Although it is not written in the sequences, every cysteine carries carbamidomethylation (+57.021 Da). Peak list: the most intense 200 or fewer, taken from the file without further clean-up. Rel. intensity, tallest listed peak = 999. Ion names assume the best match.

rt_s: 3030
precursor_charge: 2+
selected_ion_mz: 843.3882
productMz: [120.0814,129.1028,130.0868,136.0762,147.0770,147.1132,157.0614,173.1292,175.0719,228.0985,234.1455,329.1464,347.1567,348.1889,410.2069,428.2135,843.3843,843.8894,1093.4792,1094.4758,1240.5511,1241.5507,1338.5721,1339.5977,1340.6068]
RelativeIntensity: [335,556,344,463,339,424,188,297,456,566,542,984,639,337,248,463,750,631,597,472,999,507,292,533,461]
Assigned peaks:
147.11: y1
234.15: y2
348.19: y3
1093.48: y10
1240.55: y11
175.07: b2
347.16: b4
129.10: y1-H2O
130.09: y1-NH3
157.06: b2-H2O
228.10: b3-H2O
329.15: b4-H2O
428.21: b5-H2O
147.08: a2
843.38: p++
120.08: imm F
136.08: imm Y
843.89: p++ 13C
1094.48: y10 13C
1241.55: y11 13C
Leading candidate: SSATVFGLYSSTDNSK with a sodium ion in place of a proton (+21.982 Da) (unlocalised)
Certainty: 40%
Neutral mass: 1684.762 Da

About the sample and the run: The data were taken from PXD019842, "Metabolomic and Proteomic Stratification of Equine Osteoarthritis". Sample organism: Equus caballus. Sample conditions: material: synovial fluid; extract: ProteoMiner depleted. Proteolysis was carried out with trypsin. Data were collected on Q Exactive.